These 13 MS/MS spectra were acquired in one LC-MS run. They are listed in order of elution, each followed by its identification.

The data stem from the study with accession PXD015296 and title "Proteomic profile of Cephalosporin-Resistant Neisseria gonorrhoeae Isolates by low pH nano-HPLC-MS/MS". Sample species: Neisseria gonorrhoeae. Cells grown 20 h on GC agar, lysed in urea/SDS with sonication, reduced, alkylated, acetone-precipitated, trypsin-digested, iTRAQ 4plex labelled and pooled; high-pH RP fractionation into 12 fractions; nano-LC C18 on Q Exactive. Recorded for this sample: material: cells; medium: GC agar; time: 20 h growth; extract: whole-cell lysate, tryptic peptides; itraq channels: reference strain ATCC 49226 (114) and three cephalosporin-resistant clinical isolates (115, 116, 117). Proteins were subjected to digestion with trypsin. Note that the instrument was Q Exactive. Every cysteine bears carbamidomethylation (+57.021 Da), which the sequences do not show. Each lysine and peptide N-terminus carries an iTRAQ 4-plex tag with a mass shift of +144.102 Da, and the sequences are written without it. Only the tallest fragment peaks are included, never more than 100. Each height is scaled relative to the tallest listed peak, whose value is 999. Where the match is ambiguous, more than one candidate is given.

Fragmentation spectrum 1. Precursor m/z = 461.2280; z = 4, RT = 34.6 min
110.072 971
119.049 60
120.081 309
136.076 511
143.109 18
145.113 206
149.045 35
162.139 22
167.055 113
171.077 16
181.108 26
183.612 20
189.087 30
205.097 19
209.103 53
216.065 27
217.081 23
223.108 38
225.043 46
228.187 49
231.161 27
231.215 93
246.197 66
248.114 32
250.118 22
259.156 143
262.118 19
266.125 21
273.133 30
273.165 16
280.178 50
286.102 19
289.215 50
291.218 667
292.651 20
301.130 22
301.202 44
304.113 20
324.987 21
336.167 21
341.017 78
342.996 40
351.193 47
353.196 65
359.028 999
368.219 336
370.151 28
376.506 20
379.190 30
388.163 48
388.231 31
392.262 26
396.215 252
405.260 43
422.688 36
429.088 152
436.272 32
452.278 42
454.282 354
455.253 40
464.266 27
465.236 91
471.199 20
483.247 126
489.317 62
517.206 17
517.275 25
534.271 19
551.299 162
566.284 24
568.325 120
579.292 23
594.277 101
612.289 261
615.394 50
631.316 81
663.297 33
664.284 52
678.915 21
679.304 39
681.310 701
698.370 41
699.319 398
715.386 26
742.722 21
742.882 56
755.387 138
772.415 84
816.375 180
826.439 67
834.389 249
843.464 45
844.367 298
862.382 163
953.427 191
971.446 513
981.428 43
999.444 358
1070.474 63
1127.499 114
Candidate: NHSESYHAGFNYK (0.99)
Peaks accounted for: 110.072 = imm. H, 681.310 = b(5)-H2O+, 291.218 = y(1)+, 971.446 = a(7)+, 136.076 = imm. Y, 699.319 = b(5)+, 999.444 = b(7)+, 454.282 = y(2)+, 368.219 = a(2)+, 120.081 = imm. F, 844.367 = b(6)-H2O+, 612.289 = b(4)+, 396.215 = b(2)+, 834.389 = a(6)+, 862.382 = b(6)+, 551.299 = y(3)-NH3+, 259.156 = b(1)+, 755.387 = y(5)-NH3+, 483.247 = b(3)+, 568.325 = y(3)+, 1127.499 = b(9)+, 594.277 = b(4)-H2O+, 465.236 = b(3)-H2O+, 772.415 = y(5)+, 826.439 = y(6)-NH3+, 1070.474 = b(8)+, 209.103 = internal HA, 388.163 = internal SYH, 843.464 = y(6)+, 981.428 = b(7)-H2O+, 698.370 = y(4)-NH3+, 455.253 = a(3)+, 422.688 = b(6)-H2O++, 436.272 = y(2)-H2O+, 189.087 = internal SE-CO, 379.190 = b(2)-NH3+, 370.151 = internal SYH-H2O, 231.161 = a(1)+, 181.108 = internal HA-CO, 715.386 = y(4)+, 217.081 = internal SE, 301.130 = internal YH, 266.125 = internal HAG, 304.113 = internal SES, 376.506 = b(9)+++, 205.097 = internal GF, 262.118 = internal FN, 286.102 = internal SES-H2O, 517.206 = internal ESYH

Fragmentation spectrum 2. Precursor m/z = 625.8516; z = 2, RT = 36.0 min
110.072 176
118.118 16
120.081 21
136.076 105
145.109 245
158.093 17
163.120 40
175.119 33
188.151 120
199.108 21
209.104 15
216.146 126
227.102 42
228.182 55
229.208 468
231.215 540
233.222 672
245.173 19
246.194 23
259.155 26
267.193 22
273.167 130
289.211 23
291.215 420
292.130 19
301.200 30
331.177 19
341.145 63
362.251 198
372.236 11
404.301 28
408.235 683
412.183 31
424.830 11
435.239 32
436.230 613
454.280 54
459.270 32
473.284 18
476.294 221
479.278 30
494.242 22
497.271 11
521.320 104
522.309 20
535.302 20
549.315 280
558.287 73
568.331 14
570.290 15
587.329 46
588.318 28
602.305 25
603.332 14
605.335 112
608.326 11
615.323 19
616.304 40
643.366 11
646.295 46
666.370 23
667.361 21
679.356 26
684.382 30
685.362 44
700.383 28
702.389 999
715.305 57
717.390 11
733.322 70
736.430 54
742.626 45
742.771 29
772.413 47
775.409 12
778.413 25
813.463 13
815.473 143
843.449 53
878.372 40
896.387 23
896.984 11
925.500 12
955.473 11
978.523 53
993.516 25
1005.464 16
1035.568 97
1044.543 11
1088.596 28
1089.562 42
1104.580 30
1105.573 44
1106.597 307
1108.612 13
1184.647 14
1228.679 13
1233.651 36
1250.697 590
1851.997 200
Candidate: AGYLPENAK (0.99)
Peaks accounted for: 702.389 = y(5)+, 408.235 = y(6)++, 436.230 = b(3)+, 1250.697 = precursor+, 291.215 = y(1)+, 549.315 = b(4)+, 145.109 = tag ion, 476.294 = y(3)+, 362.251 = y(2)+, 815.473 = y(6)+, 273.167 = b(2)+, 216.146 = b(1)+, 188.151 = a(1)+, 605.335 = y(4)+, 136.076 = imm. Y, 521.320 = a(4)+, 341.145 = internal PEN, 587.329 = y(4)-H2O+, 685.362 = y(5)-NH3+, 227.102 = internal PE, 459.270 = y(3)-NH3+, 412.183 = internal PENA, 684.382 = y(5)-H2O+, 199.108 = internal PE-CO, 245.173 = a(2)+, 775.409 = b(6)+

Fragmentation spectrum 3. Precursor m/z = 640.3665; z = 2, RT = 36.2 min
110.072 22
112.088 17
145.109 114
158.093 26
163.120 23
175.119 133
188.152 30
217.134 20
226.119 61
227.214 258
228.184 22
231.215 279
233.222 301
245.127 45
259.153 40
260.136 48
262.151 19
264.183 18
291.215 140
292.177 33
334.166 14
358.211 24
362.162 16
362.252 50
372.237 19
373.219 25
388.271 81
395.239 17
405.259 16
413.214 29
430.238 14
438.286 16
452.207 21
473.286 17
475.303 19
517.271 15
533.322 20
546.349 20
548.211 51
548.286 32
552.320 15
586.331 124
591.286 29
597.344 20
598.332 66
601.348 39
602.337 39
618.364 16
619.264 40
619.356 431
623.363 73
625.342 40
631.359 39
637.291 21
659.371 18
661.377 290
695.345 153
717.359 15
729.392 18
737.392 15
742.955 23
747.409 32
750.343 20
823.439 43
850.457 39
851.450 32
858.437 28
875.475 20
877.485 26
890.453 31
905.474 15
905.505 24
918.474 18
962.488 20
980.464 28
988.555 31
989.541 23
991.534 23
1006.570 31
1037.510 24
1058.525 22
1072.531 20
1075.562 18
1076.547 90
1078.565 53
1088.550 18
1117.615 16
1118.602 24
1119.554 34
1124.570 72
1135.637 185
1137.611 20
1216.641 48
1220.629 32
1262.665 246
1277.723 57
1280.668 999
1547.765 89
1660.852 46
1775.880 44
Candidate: FLQEQQAK (0.90) or EKDPFLSR (0.05)
More than one peptide fits the precursor and some of the fragments.
Peaks accounted for for the leading candidate: 291.215 = y(1)+, 145.109 = tag ion, 362.252 = y(2)+, 631.359 = precursor-H2O++, 601.348 = y(4)-NH3+, 292.177 = b(1)+, 747.409 = y(5)+, 988.555 = y(7)+, 858.437 = y(6)-NH3+, 875.475 = y(6)+, 533.322 = b(3)+, 918.474 = b(6)+, 264.183 = a(1)+, 729.392 = y(5)-H2O+, 473.286 = y(3)-NH3+, 405.259 = b(2)+, 618.364 = y(4)+

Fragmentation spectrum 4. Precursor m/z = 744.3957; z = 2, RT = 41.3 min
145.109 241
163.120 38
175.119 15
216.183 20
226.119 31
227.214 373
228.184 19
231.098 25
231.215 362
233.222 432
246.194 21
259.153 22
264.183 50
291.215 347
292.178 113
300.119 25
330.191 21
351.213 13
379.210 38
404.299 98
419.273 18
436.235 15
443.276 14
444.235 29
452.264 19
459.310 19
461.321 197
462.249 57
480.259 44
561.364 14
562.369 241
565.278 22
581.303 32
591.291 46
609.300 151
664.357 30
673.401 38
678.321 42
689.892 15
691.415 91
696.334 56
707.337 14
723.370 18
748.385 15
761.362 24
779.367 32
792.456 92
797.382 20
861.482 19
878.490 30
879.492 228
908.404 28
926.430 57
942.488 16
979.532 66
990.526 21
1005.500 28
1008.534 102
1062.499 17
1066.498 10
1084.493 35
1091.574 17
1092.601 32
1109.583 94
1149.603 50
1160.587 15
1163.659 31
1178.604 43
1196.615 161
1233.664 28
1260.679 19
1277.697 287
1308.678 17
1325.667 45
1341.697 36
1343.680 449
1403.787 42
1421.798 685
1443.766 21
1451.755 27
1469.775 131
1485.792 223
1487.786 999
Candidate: FSTESTETGLK (0.99)
Peaks accounted for: 1487.786 = precursor+, 291.215 = y(1)+, 562.369 = y(4)+, 145.109 = tag ion, 879.492 = y(7)+, 461.321 = y(3)+, 1196.615 = y(10)+, 609.300 = b(4)+, 292.178 = b(1)+, 1008.534 = y(8)+, 404.299 = y(2)+, 1109.583 = y(9)+, 792.456 = y(6)+, 691.415 = y(5)+, 462.249 = b(3)-H2O+, 926.430 = b(7)+, 696.334 = b(5)+, 264.183 = a(1)+, 591.291 = b(4)-H2O+, 480.259 = b(3)+, 1178.604 = y(10)-H2O+, 678.321 = b(5)-H2O+, 673.401 = y(5)-H2O+, 379.210 = b(2)+, 1084.493 = b(9)+, 581.303 = a(4)+, 779.367 = b(6)-H2O+, 908.404 = b(7)-H2O+, 990.526 = y(8)-H2O+, 797.382 = b(6)+, 861.482 = y(7)-H2O+, 452.264 = a(3)+, 1091.574 = y(9)-H2O+, 351.213 = a(2)+

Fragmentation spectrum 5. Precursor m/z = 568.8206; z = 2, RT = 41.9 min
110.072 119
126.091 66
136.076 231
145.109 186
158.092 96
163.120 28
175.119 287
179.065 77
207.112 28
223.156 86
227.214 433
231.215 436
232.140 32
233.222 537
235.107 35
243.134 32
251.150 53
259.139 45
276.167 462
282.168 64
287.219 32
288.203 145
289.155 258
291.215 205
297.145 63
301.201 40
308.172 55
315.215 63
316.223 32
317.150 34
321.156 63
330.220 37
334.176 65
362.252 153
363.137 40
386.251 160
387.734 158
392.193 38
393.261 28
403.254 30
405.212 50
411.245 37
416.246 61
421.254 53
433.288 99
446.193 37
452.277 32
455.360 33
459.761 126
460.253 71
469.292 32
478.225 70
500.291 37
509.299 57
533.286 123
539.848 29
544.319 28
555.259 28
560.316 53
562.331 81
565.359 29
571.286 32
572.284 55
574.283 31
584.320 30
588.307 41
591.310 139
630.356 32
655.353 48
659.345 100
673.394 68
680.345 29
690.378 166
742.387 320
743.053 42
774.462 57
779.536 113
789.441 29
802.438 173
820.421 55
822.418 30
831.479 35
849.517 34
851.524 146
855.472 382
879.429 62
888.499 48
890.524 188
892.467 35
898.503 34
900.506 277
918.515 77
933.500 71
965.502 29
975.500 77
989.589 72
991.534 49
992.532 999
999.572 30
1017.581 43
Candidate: HIGIYAYR (0.99)
Peaks accounted for: 855.472 = y(7)+, 742.387 = y(6)+, 175.119 = y(1)+, 136.076 = imm. Y, 145.109 = tag ion, 110.072 = imm. H, 158.092 = y(1)-NH3+, 282.168 = b(1)+, 321.156 = y(2)-NH3+, 572.284 = y(4)+, 392.193 = y(3)-NH3+, 452.277 = b(3)+, 565.359 = b(4)+, 555.259 = y(4)-NH3+
Probably co-isolated: IKEDGSVVISDTR (3+), giving 276.167 = y(2)+, 478.225 = y(4)+, 591.310 = y(5)+, 690.378 = y(6)+, 774.462 = b(4)+, 831.479 = b(5)+, 918.515 = b(6)+, 933.500 = y(9)+, 1017.581 = b(7)+

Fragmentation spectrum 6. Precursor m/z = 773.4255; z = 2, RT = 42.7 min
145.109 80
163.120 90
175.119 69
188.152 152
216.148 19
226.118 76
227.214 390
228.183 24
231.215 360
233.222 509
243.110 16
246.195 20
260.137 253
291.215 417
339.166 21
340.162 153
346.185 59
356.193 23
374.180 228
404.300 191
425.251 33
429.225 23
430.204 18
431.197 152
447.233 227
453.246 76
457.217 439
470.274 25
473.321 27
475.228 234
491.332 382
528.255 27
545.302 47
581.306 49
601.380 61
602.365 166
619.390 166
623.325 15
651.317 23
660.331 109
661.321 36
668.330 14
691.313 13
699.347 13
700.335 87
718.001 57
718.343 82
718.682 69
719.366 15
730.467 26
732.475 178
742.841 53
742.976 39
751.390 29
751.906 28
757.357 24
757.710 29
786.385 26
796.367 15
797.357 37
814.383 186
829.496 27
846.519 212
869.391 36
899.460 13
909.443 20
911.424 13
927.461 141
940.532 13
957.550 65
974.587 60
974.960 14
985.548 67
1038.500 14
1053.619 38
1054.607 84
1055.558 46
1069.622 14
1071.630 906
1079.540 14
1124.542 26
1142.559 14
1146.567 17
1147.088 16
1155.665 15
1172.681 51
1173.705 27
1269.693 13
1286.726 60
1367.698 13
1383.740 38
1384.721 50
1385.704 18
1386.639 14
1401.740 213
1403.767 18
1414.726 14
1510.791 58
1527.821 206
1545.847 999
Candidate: DNTPQNLQSLK (0.99)
Peaks accounted for: 1545.847 = precursor+, 1071.630 = y(8)+, 457.217 = b(3)-H2O+, 291.215 = y(1)+, 491.332 = y(3)+, 260.137 = b(1)+, 475.228 = b(3)+, 374.180 = b(2)+, 447.233 = a(3)+, 846.519 = y(6)+, 404.300 = y(2)+, 814.383 = b(6)+, 732.475 = y(5)+, 602.365 = y(4)-NH3+, 619.390 = y(4)+, 340.162 = internal PQN, 927.461 = b(7)+, 700.335 = b(5)+, 1054.607 = y(8)-NH3+, 145.109 = tag ion, 453.246 = internal PQNL, 226.118 = internal PQ, 957.550 = y(7)-NH3+, 601.380 = y(4)-H2O+, 1286.726 = y(10)+, 346.185 = a(2)+, 1172.681 = y(9)+, 581.306 = internal PQNLQ, 1053.619 = y(8)-H2O+, 797.357 = b(6)-NH3+, 473.321 = y(3)-H2O+, 829.496 = y(6)-NH3+, 1124.542 = b(9)-H2O+, 786.385 = a(6)+, 356.193 = internal QNL, 243.110 = internal QN, 796.367 = b(6)-H2O+, 1038.500 = b(8)-NH3+, 1142.559 = b(9)+, 1269.693 = y(10)-NH3+

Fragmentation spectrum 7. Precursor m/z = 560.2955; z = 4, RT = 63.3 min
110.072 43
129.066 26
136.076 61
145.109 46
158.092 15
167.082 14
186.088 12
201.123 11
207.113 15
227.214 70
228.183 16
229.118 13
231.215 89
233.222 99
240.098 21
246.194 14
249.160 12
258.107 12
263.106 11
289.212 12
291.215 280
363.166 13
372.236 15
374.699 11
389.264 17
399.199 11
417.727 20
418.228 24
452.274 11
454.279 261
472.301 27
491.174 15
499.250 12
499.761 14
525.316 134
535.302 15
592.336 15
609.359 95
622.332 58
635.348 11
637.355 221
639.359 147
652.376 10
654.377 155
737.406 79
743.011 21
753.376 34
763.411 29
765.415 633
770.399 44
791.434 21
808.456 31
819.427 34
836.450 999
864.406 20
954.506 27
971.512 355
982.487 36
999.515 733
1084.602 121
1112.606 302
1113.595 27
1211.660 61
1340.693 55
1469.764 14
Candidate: LGGQHQAYIVEQMNAYK (0.99)
Peaks accounted for: 836.450 = b(7)+, 999.515 = b(8)+, 765.415 = b(6)+, 971.512 = a(8)+, 1112.606 = b(9)+, 291.215 = y(1)+, 454.279 = y(2)+, 637.355 = b(5)+, 639.359 = y(4)+, 525.316 = y(3)+, 1084.602 = a(9)+, 609.359 = a(5)+, 136.076 = imm. Y, 1211.660 = b(10)+, 622.332 = y(4)-NH3+, 145.109 = tag ion, 770.399 = y(5)+, 110.072 = imm. H, 982.487 = b(8)-NH3+, 819.427 = b(7)-NH3+, 753.376 = y(5)-NH3+, 808.456 = a(7)+, 240.098 = internal EQ-H2O, 372.236 = b(3)+, 158.092 = internal GQ-CO, 229.118 = internal VE, 363.166 = internal QAY, 186.088 = internal GQ, 258.107 = internal EQ, 374.699 = b(6)-NH3++, 201.123 = internal VE-CO

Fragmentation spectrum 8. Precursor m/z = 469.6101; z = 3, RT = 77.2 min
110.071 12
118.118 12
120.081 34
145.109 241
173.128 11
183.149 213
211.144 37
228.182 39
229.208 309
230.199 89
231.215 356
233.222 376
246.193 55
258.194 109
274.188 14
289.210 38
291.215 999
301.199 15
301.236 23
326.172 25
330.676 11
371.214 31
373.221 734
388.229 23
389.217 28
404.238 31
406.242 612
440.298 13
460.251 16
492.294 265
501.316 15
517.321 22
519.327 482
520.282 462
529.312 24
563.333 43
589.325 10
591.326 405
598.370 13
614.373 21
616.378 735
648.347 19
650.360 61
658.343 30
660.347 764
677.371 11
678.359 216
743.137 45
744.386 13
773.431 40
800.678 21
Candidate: IDFASLPLDK (0.99)
Peaks accounted for: 291.215 = y(1)+, 660.347 = b(5)-H2O+, 616.378 = y(4)+, 373.221 = b(2)+, 406.242 = y(2)+, 519.327 = y(3)+, 591.326 = b(4)+, 492.294 = a(3)+, 145.109 = tag ion, 678.359 = b(5)+, 183.149 = internal LP-CO, 258.194 = b(1)+, 230.199 = a(1)+, 650.360 = a(5)+, 563.333 = a(4)+, 773.431 = b(6)-H2O+, 211.144 = internal LP, 120.081 = imm. F, 389.217 = y(2)-NH3+, 326.172 = internal PLD, 388.229 = y(2)-H2O+, 501.316 = y(3)-H2O+, 274.188 = y(1)-NH3+, 598.370 = y(4)-H2O+

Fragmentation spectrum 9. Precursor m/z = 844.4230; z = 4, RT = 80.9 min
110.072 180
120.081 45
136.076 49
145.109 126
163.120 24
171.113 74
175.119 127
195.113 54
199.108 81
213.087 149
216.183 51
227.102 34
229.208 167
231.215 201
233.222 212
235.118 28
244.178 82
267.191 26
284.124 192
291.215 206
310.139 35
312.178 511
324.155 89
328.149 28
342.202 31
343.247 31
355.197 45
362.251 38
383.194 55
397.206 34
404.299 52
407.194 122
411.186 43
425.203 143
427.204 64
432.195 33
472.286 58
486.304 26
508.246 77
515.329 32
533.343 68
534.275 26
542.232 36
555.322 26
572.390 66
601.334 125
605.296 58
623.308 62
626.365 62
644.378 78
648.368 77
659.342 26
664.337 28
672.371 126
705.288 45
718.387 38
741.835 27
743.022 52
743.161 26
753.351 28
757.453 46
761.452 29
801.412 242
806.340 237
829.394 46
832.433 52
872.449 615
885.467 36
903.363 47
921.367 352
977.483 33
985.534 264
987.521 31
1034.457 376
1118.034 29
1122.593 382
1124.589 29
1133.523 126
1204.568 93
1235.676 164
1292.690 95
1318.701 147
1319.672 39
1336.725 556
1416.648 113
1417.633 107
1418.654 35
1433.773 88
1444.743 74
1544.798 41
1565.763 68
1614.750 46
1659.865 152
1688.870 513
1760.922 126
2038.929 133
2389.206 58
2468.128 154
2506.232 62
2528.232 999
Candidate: VVEEAEAIHITPPETPTPDAVIDTYDDHR (0.90)
Peaks accounted for: 872.449 = b(7)+, 1336.725 = b(11)+, 312.178 = y(2)+, 1122.593 = b(9)+, 1034.457 = y(8)+, 921.367 = y(7)+, 985.534 = b(8)+, 801.412 = b(6)+, 806.340 = y(6)+, 284.124 = internal PDA, 110.072 = imm. H, 1235.676 = b(10)+, 1659.865 = b(14)+, 213.087 = internal PD, 1318.701 = b(11)-H2O+, 425.203 = internal TPPE, 2038.929 = y(18)+, 175.119 = y(1)+, 1760.922 = b(15)+, 672.371 = b(5)+, 1133.523 = y(9)+, 145.109 = tag ion, 601.334 = b(4)+, 1416.648 = y(12)+, 1204.568 = y(10)+, 324.155 = internal PPE, 1433.773 = b(12)+, 244.178 = b(1)+, 199.108 = internal TP, 644.378 = a(5)+, 171.113 = internal AV, 427.204 = y(3)+, 623.308 = internal PPETPT, 472.286 = b(3)+, 383.194 = internal PDAV, 195.113 = internal PP, 216.183 = a(1)+, 136.076 = imm. Y, 903.363 = y(7)-H2O+, 1614.750 = y(14)+, 705.288 = y(5)+, 411.186 = internal PTPD, 542.232 = y(4)+, 310.139 = internal PET-H2O, 397.206 = internal TPTP, 227.102 = internal PE, 343.247 = b(2)+, 1118.034 = y(20)-H2O++, 328.149 = internal PET

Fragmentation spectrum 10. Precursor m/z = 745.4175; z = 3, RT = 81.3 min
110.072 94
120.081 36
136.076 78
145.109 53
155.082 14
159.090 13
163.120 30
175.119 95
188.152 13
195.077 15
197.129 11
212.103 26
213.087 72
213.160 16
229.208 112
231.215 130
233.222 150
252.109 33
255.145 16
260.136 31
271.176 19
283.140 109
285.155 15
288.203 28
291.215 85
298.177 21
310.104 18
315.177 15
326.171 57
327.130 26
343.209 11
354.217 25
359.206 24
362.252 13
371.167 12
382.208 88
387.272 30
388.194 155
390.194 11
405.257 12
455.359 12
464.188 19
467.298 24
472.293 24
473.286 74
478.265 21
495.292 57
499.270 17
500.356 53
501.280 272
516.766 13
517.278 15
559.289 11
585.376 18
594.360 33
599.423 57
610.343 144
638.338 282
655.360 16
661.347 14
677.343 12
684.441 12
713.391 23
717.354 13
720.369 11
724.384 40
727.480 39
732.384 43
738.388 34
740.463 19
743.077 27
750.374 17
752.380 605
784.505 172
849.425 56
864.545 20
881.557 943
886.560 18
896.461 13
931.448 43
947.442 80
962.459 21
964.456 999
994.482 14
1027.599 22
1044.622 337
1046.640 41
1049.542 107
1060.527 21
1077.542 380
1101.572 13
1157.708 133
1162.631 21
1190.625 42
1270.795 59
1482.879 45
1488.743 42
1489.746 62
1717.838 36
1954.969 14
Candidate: DQIHNPDLIYPGQVLVLR (0.99)
Peaks accounted for: 964.456 = b(7)+, 881.557 = y(8)+, 752.380 = b(5)+, 1077.542 = b(8)+, 1044.622 = y(9)+, 638.338 = b(4)+, 501.280 = b(3)+, 784.505 = y(7)+, 388.194 = b(2)+, 610.343 = a(4)+, 1157.708 = y(10)+, 283.140 = internal PGQ, 175.119 = y(1)+, 110.072 = imm. H, 382.208 = internal PGQV, 947.442 = b(7)-NH3+, 136.076 = imm. Y, 473.286 = a(3)+, 213.087 = internal PD, 1489.746 = b(12)-H2O+, 1270.795 = y(11)+, 326.171 = internal PDL, 599.423 = y(5)+, 495.292 = internal PGQVL, 145.109 = tag ion, 500.356 = y(4)+, 1482.879 = y(13)+, 1190.625 = b(9)+, 724.384 = a(5)+, 727.480 = y(6)+, 594.360 = internal PGQVLV, 252.109 = internal HN, 260.136 = b(1)+, 387.272 = y(3)+, 288.203 = y(2)+, 327.130 = internal NPD, 212.103 = internal NP, 1027.599 = y(9)-NH3+, 1060.527 = b(8)-NH3+, 1162.631 = a(9)+, 271.176 = y(2)-NH3+, 464.188 = internal HNPD, 213.160 = internal VL, 285.155 = internal GQV, 155.082 = internal PG, 677.343 = b(10)++, 371.167 = b(2)-NH3+

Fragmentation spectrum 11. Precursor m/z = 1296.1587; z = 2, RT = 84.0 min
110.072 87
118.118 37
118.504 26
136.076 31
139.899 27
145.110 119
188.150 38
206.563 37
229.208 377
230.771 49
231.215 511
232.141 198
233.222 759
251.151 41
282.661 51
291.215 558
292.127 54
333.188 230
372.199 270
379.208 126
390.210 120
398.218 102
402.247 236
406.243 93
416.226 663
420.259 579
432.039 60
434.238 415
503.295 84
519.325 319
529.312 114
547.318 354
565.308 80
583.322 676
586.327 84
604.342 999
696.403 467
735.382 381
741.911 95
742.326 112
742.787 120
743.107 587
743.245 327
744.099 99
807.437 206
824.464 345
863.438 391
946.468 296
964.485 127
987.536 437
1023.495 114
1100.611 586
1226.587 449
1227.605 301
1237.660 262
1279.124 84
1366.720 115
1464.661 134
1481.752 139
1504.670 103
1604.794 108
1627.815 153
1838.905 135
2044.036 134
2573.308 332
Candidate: STTLGMQTFDQHLYQLYEK (0.99)
Peaks accounted for: 604.342 = b(5)+, 583.322 = y(3)+, 416.226 = b(3)-H2O+, 1100.611 = y(7)+, 420.259 = y(2)+, 291.215 = y(1)+, 696.403 = y(4)+, 1226.587 = b(10)+, 987.536 = y(6)+, 434.238 = b(3)+, 863.438 = b(7)+, 735.382 = b(6)+, 547.318 = b(4)+, 824.464 = y(5)+, 519.325 = a(4)+, 946.468 = b(8)-H2O+, 1237.660 = y(8)+, 402.247 = y(2)-H2O+, 333.188 = b(2)+, 807.437 = y(5)-NH3+, 232.141 = b(1)+, 1627.815 = y(11)+, 1838.905 = y(13)-H2O+, 964.485 = b(8)+, 379.208 = internal QHL, 145.110 = tag ion, 529.312 = b(4)-H2O+, 1604.794 = b(13)+, 406.243 = a(3)+, 110.072 = imm. H, 586.327 = b(5)-H2O+, 565.308 = y(3)-H2O+, 292.127 = internal YQ, 251.151 = internal HL, 136.076 = imm. Y

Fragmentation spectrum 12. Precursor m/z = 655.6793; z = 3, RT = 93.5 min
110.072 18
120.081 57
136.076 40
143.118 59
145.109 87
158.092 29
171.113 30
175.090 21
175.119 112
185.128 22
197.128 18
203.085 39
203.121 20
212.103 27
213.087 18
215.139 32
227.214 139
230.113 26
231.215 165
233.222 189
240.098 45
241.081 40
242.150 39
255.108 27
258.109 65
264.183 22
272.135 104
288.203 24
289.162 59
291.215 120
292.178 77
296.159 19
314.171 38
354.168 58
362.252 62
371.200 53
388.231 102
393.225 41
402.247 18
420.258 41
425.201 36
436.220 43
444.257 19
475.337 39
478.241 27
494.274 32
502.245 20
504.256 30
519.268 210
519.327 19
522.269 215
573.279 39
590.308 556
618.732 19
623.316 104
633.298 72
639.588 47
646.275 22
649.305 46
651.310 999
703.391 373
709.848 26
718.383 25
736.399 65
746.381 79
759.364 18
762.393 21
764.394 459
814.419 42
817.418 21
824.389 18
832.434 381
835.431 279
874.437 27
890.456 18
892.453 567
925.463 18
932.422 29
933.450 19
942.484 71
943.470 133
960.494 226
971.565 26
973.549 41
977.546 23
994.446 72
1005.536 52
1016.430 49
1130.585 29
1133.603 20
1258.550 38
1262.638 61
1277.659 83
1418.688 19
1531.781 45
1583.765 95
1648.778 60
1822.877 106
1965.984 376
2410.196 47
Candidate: FTEEIAGLQEIAMVNR (0.99)
Peaks accounted for: 651.310 = b(4)+, 892.453 = b(7)+, 590.308 = y(5)+, 764.394 = b(5)+, 832.434 = y(7)+, 703.391 = y(6)+, 835.431 = b(6)+, 960.494 = y(8)+, 522.269 = b(3)+, 519.268 = y(4)+, 943.470 = y(8)-NH3+, 175.119 = y(1)+, 272.135 = y(2)-NH3+, 623.316 = a(4)+, 388.231 = y(3)+, 145.109 = tag ion, 746.381 = b(5)-H2O+, 292.178 = b(1)+, 633.298 = b(4)-H2O+, 942.484 = y(8)-H2O+, 258.109 = internal QE, 736.399 = a(5)+, 1262.638 = b(10)+, 289.162 = y(2)+, 143.118 = internal GL-CO, 120.081 = imm. F, 371.200 = y(3)-NH3+, 1005.536 = b(8)+, 240.098 = internal QE-H2O, 814.419 = y(7)-H2O+, 393.225 = b(2)+, 203.085 = internal AM, 573.279 = y(5)-NH3+, 242.150 = internal LQ, 314.171 = internal EIA, 494.274 = a(3)+, 504.256 = b(3)-H2O+, 171.113 = internal GL, 158.092 = y(1)-NH3+, 874.437 = b(7)-H2O+, 230.113 = internal QE-CO, 977.546 = a(8)+, 185.128 = internal IA, 264.183 = a(1)+, 175.090 = internal AM-CO, 817.418 = b(6)-H2O+, 502.245 = y(4)-NH3+, 1133.603 = b(9)+, 296.159 = internal EIA-H2O

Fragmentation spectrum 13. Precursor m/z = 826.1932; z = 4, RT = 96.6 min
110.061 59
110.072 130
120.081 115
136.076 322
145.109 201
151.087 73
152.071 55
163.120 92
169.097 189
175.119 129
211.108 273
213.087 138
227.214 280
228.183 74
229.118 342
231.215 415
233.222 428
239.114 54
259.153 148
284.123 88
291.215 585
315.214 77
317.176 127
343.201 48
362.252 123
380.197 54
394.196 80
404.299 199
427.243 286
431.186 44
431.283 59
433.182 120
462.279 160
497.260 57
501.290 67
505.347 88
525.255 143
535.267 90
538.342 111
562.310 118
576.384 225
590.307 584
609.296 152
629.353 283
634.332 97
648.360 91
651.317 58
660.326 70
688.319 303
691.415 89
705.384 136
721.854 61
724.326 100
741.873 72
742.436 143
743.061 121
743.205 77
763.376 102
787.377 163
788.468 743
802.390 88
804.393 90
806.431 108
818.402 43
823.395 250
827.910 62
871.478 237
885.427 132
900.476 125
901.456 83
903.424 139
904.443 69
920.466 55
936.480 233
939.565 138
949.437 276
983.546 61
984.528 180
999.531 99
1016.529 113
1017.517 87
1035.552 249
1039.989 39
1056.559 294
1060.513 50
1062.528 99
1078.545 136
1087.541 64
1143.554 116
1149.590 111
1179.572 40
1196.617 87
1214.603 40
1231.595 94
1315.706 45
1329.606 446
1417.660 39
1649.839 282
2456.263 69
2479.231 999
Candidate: NPAYPDTLYVDSLIGVHTVNTVPDATLK (0.90)
Peaks accounted for: 788.468 = y(6)+, 291.215 = y(1)+, 590.307 = b(4)+, 136.076 = imm. Y, 427.243 = b(3)+, 576.384 = y(4)+, 145.109 = tag ion, 404.299 = y(2)+, 259.153 = b(1)+, 903.424 = b(7)+, 885.427 = b(7)-H2O+, 110.072 = imm. H, 562.310 = a(4)+, 1016.529 = b(8)+, 691.415 = y(5)+, 284.123 = internal PDA, 802.390 = b(6)+, 505.347 = y(3)+, 1179.572 = b(9)+